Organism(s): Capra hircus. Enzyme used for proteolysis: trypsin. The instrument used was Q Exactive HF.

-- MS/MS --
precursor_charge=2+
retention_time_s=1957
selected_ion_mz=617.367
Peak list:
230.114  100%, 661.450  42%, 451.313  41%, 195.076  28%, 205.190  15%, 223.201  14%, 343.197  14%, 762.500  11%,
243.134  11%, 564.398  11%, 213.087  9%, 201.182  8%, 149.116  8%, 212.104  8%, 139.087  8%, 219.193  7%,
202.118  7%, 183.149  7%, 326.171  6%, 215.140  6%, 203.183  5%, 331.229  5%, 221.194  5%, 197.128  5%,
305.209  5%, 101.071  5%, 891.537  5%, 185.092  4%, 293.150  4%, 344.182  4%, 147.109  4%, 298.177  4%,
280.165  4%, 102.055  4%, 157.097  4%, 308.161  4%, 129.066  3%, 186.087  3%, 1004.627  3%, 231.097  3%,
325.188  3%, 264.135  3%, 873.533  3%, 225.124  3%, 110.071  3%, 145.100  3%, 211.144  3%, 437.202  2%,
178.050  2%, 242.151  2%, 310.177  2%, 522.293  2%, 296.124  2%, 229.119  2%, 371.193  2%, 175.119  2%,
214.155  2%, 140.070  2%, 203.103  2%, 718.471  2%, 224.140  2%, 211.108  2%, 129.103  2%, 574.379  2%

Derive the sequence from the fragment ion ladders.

Taking the precursor at m/z 617.367 with its charge of 2+, we get a neutral mass of 1232.719 Da.

The y series goes from the C-terminus, and its starting value is water plus a proton (19.018):
y1 451.313: +432.295 = K(+304.21)
y2 564.398: +113.085 = L/I
y3 661.450: +97.052 = P
y4 762.500: +101.050 = T
y5 891.537: +129.037 = E
y6 1004.627: +113.090 = L/I
Subtracting the last y ion from MH+: 229.10 = perhaps Q + T (order unknown)

From the N-terminus, the b series, with one proton (1.007) as its origin:
b2 230.114: +229.107 = perhaps Q + T (order unknown)
b3 343.197: +113.083 = L/I

Partial sequence: <gap 229.107>LETPLK(+304.21). Mass does not tell L from I, so L stands for either.

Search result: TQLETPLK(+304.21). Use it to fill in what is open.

TQ accounts for the 229.107 gap (calc. 229.106).
Total: 1232.728 Da calculated, 1232.719 Da from the precursor.

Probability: 0.99
Identified fragments:
230.114 → b2
661.450 → y3
451.313 → y1
343.197 → b3
762.500 → y4
243.134 → internal LE
564.398 → y2
213.087 → b2-NH3
212.104 → b2-H2O
202.118 → a2
183.149 → internal PL-CO
326.171 → b3-NH3
305.209 → tag ion
101.071 → immonium Q
891.537 → y5
344.182 → internal LET
102.055 → immonium E
1004.627 → y6
231.097 → internal ET
325.188 → b3-H2O
873.533 → y5-H2O
225.124 → internal LE-H2O
211.144 → internal PL
242.151 → internal QL
371.193 → internal QLE
214.155 → internal QL-CO
203.103 → internal ET-CO